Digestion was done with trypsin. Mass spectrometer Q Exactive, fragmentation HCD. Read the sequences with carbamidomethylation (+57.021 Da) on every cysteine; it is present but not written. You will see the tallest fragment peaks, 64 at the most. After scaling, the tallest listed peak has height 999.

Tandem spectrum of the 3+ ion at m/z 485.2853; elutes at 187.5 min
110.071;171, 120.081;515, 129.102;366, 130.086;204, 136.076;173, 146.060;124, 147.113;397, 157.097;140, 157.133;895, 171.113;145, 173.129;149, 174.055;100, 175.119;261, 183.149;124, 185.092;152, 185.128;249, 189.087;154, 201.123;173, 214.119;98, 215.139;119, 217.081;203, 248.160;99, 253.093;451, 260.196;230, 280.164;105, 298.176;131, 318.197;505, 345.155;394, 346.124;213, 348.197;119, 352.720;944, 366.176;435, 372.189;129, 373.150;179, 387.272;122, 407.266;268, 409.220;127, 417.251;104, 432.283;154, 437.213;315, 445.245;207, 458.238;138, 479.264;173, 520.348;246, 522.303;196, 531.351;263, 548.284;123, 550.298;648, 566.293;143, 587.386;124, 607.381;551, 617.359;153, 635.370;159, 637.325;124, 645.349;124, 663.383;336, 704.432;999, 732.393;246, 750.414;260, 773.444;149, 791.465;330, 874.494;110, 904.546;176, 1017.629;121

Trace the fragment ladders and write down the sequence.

For precursor m/z 485.2853 and charge 3+: neutral mass 1452.834 Da.

y series | from C-terminus | start H2O + H+ (19.018):
y1 147.113: +128.095 = K
y2 260.196: +113.083 = L/I
y3 407.266: +147.070 = F
y4 520.348: +113.082 = L/I
y5 607.381: +87.033 = S
y6 704.432: +97.051 = P
y7 791.465: +87.033 = S
y8 904.546: +113.081 = L/I
y9 1017.629: +113.083 = L/I
Gap between the last y ion and the whole peptide (MH+): 436.21 = an unresolved gap

For the b series, read from the N-terminus and start from a proton (1.007):
b2 185.128: +184.121 = a gap consistent with A + L/I
b4 437.213: +252.085 = a gap consistent with D + H
b5 550.298: +113.085 = L/I
b6 663.383: +113.085 = L/I
b7 750.414: +87.031 = S

These singly charged ions give only part of the sequence: <184.121><252.085>LLSPSLFLK. L stands for leucine or isoleucine, which have the same mass.

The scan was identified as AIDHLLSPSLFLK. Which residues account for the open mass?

Gap 184.121 -> AI (184.121)
Gap 252.085 -> DH (252.086)
Whole peptide: calculated 1452.834 Da, measured 1452.834.

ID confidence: secure, 99%
Assigned peaks: [(110.071, "imm. H"), (120.081, "imm. F"), (129.102, "y1-H2O"), (130.086, "y1-NH3"), (147.113, "y1"), (157.097, "internal SP-CO"), (157.133, "a2"), (173.129, "internal LS-CO"), (185.092, "internal SP"), (185.128, "b2"), (201.123, "internal LS"), (253.093, "internal DH"), (260.196, "y2"), (280.164, "internal LSP-H2O"), (298.176, "internal LSP"), (352.720, "y6^2+"), (366.176, "internal IDH"), (407.266, "y3"), (409.220, "a4"), (437.213, "b4"), (445.245, "internal PSLF"), (479.264, "internal IDHL"), (520.348, "y4"), (522.303, "a5"), (550.298, "b5"), (607.381, "y5"), (663.383, "b6"), (704.432, "y6"), (750.414, "b7"), (791.465, "y7"), (904.546, "y8"), (1017.629, "y9")]